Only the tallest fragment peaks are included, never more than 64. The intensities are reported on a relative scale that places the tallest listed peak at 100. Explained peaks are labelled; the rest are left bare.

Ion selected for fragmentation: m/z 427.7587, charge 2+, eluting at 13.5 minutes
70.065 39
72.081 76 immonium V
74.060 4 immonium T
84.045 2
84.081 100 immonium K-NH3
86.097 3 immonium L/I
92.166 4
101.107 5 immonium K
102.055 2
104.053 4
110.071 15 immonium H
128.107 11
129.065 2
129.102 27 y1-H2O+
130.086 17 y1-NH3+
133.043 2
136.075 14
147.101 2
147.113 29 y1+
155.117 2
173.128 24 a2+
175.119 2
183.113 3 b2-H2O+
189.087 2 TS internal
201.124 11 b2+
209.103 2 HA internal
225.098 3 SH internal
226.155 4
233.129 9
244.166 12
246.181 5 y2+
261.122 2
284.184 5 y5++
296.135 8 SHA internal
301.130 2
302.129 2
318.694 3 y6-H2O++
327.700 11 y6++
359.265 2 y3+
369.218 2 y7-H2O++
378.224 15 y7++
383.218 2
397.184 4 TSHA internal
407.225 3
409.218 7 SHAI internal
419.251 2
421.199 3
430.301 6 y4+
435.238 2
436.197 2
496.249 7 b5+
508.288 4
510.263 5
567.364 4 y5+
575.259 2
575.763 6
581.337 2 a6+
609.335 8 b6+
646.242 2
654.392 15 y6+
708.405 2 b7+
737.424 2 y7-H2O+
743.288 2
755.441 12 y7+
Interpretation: VTSHAIVK
Certainty: 0.99
Other contenders: none found
Modified residues: none
Chemical formula: C38H67N11O11
Theoretical neutral mass: 853.5022 Da
Mass error: +0.8 ppm
Matched intensity: 75%
Backbone bonds with an ion: 7 of 7
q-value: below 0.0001
Taxon: Mus musculus
Observed mass: 853.503 Da

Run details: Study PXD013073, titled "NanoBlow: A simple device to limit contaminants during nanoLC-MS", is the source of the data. The biological material was derived from Mus musculus. Experimental condition: material: brain tryptic digest; dose: 100 ng peptide injected. Protease for the digest: trypsin. How were the spectra acquired? On Q Exactive, using HCD.